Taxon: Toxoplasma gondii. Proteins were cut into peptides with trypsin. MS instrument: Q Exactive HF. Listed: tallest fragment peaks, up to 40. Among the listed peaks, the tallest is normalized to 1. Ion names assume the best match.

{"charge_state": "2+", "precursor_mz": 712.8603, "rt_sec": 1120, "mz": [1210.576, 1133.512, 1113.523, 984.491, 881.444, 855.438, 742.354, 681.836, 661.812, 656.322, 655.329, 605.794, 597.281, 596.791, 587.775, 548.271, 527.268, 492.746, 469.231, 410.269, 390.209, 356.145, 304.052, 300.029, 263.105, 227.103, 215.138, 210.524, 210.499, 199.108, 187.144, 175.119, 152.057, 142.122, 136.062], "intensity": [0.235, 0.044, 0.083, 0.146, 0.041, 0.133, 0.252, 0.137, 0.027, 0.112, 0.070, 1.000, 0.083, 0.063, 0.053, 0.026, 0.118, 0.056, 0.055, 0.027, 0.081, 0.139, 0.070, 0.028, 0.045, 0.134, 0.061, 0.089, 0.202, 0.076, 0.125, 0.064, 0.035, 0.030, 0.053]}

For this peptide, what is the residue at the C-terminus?
R, that is, arginine.

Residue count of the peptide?
It contains 12 residues.

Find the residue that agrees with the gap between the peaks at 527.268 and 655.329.
Delta = 128.061; match: glutamine (Q) (residue mass 128.059).

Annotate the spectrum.
  175.119 y1 +R
  390.209 y3 +SQ
  527.268 y4 +H
  655.329 y5 +Q
  742.354 y6 +S
  855.438 y7 +L
  984.491 y8 +E
  492.746 y8^2+
  1113.523 y9 +E
  1210.576 y10 +P
  605.794 y10^2+
  656.322 y11^2+ +T
  215.138 b2 +LT
  548.271 y9-H2O^2+
  596.791 y10-H2O^2+
  597.281 y10-NH3^2+
  187.144 a2
  199.108 int TP
  227.103 int PE
  356.145 int PEE
  469.231 int PEEL

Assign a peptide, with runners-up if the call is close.
#1 LTPEELSQHSQR - 99%

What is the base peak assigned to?
The ion y10^2+ accounts for m/z 605.794: the last 10 residues (PEELSQHSQR), charge 2+.

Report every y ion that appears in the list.
y1, y3, y4, y5, y6, y7, y8, y9, y10 and y11.